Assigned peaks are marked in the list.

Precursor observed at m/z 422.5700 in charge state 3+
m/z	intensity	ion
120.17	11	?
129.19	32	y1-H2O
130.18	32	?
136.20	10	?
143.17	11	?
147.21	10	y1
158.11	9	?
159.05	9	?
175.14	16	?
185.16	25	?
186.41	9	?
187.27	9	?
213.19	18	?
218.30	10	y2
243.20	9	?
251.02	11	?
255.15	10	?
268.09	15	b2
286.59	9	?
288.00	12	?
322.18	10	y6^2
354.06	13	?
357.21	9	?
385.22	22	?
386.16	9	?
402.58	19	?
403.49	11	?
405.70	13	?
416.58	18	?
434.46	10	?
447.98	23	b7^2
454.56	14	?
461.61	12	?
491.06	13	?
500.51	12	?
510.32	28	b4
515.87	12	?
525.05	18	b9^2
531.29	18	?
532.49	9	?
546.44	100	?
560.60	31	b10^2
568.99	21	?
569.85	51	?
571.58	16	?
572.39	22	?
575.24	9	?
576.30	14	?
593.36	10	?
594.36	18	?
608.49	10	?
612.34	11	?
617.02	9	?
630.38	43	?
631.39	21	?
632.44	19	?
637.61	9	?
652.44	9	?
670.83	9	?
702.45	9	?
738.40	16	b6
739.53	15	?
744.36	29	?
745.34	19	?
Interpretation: (pyro)-QRIEIDRPGAK
Certainty: near certain
Not ruled out: -
Modifications: cyclisation to pyroglutamate on the N-terminus
Calculated mass: 1264.6888 Da
Mass error: -0.5 ppm
Explained intensity: 18%
Cleavages seen: 7 of 10
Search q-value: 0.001

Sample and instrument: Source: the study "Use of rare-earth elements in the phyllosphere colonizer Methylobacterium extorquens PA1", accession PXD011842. This sample is of Methylorubrum extorquens PA1 origin. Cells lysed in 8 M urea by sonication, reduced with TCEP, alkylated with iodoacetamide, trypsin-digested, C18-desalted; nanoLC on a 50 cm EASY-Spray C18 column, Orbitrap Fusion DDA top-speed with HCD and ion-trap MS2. Sample conditions: strain: PA1; material: bacterial cells. Protein digestion was performed with trypsin. Acquisition details: instrument Orbitrap Fusion, fragmentation HCD. MS2 resolution: low (0.5 m/z tolerance).